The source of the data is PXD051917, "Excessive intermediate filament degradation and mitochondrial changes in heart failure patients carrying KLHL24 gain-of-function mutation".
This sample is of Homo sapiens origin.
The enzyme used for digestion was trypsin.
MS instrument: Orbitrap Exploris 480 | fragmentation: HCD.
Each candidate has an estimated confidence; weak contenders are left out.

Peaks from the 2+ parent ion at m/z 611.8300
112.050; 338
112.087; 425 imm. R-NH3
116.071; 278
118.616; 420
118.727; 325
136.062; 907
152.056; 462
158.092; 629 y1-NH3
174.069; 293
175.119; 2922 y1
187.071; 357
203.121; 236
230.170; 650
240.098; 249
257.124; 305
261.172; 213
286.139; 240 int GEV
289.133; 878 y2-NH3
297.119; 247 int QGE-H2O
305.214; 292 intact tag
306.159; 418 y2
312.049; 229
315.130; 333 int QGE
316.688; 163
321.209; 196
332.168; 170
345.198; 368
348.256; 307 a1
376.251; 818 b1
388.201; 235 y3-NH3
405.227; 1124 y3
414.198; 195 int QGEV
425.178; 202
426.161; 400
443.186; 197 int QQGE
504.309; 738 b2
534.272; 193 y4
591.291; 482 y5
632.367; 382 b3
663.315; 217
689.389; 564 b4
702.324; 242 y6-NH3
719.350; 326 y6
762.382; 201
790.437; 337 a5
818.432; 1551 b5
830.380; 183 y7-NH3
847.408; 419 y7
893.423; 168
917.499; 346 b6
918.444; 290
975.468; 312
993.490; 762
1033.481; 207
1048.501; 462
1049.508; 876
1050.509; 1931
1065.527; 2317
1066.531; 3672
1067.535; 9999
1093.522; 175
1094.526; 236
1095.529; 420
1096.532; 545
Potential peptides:
- (+304.21)-AQQGEVMR: 0.99
Mods: a TMTpro tag on the N-terminus | Molecular formula: C44[13C]7H88N14[15N]2O16S | Calculated monoisotopic mass: 1221.6460 Da | Precursor error: -0.5 ppm | Cleavages seen: 7 of 7 | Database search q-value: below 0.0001 | Source protein: Exportin-5 (XPO5, Q9HAV4) | Residues: 441-448 | Precursor neutral mass: 1221.645 Da | Order not fixed by the main ion series: none